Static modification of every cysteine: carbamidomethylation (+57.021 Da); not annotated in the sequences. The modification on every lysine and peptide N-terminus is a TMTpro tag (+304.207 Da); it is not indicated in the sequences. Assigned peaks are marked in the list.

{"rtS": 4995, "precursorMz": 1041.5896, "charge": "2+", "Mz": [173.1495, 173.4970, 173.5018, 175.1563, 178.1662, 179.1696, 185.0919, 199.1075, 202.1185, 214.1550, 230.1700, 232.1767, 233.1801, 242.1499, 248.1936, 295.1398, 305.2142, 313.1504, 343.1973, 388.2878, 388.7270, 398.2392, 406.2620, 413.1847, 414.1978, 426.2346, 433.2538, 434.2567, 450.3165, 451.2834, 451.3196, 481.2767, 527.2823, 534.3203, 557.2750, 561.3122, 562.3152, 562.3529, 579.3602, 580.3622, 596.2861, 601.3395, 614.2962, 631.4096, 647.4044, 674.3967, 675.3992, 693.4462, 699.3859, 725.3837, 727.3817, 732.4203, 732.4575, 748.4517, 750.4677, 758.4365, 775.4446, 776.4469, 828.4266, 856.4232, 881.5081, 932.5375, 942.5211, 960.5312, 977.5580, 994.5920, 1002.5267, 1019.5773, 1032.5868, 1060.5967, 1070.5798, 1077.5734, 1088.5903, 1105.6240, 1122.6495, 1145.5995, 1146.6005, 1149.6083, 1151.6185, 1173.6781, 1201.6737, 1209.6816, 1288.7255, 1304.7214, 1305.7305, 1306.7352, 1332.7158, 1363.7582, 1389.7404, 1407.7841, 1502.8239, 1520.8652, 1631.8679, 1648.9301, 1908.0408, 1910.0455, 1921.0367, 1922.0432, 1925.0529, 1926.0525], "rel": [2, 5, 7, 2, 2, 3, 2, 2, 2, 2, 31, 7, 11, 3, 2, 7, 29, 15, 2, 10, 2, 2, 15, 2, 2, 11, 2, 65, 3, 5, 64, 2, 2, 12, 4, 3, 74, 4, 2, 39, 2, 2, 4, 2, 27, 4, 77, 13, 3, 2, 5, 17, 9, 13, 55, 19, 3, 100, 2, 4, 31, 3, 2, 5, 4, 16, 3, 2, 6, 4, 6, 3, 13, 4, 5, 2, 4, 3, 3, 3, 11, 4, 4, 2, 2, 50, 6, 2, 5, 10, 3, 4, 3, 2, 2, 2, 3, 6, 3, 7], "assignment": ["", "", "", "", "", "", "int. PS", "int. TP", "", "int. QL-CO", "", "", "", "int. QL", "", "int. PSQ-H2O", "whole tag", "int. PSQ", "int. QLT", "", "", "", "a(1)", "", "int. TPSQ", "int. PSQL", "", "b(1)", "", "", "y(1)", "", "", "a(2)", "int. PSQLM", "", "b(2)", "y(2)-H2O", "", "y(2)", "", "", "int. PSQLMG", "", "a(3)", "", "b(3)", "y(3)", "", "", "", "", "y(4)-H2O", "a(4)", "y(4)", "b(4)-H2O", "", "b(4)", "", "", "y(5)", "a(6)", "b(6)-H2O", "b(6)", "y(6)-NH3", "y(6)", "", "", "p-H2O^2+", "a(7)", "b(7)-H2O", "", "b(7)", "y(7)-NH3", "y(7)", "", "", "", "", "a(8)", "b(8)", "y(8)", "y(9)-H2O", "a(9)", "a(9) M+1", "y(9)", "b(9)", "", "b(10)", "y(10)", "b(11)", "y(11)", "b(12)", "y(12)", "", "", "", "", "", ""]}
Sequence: EQLTPSQLMGLEK (99%)
Modified residues: only the fixed ones
Mass error: -2.0 ppm
Matched intensity: 81%
Cleavages seen: 12 of 12
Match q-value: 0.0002
Protein match: Transcription factor A, mitochondrial (Tfam, Q91ZW1)
Residues: 118-130
Taxon: Rattus norvegicus
Measured neutral mass: 2081.165 Da
Stretches of unproven order: none

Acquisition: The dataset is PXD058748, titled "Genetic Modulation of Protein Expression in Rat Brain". The analysed material came from Rattus norvegicus. The sample: material: whole brain. Protein cleavage by trypsin. Acquired on Orbitrap Fusion with HCD.